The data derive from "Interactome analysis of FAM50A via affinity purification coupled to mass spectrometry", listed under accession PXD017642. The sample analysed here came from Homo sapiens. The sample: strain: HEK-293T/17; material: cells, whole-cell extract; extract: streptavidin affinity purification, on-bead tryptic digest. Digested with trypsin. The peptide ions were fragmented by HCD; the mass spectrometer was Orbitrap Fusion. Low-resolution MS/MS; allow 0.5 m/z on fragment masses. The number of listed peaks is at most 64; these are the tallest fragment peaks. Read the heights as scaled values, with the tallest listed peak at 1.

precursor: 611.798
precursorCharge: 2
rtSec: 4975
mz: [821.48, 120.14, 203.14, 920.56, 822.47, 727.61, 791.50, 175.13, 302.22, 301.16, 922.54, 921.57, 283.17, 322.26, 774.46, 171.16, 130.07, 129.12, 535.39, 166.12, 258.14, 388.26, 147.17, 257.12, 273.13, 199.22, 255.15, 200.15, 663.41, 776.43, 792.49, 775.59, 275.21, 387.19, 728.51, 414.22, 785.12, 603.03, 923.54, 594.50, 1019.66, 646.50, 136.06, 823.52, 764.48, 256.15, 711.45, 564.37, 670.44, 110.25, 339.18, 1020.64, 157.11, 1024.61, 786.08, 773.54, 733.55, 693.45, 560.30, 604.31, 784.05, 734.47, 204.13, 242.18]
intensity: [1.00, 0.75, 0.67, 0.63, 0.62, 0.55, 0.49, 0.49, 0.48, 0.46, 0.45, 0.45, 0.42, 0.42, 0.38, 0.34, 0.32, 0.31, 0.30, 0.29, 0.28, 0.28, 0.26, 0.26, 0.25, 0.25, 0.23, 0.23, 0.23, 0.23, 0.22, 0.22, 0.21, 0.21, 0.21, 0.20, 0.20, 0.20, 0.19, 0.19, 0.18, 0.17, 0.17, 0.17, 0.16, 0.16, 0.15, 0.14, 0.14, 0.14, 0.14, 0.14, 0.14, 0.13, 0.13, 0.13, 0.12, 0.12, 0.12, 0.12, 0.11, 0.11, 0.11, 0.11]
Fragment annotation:
147.17,y1 +K
275.21,y2 +Q
388.26,y3 +L
535.39,y4 +F
663.41,y5 +Q
791.50,y6 +Q
922.54,y7 +M
200.15,b2 +[+27.9949]-GN
301.16,b3 +T
560.30,b5 +MQ
129.12,y1-H2O
257.12,y2-H2O
283.17,b3-H2O
414.22,b4-H2O
273.13,a3
603.03,parent-H2O 2+
120.14,imm(F)
792.49,y6 M+1
923.54,y7 M+1
Match: [+27.9949]-GNTMQQFLQK (prob. 90%)
Modifications: formylation on the N-terminus; Monoisotopic mass: 1221.5812 Da; Backbone bonds with an ion: 8 of 9; From protein: Protein FAM50A (FAM50A, Q14320); Observed mass: 1221.581 Da; Order taken from the database: G1-N2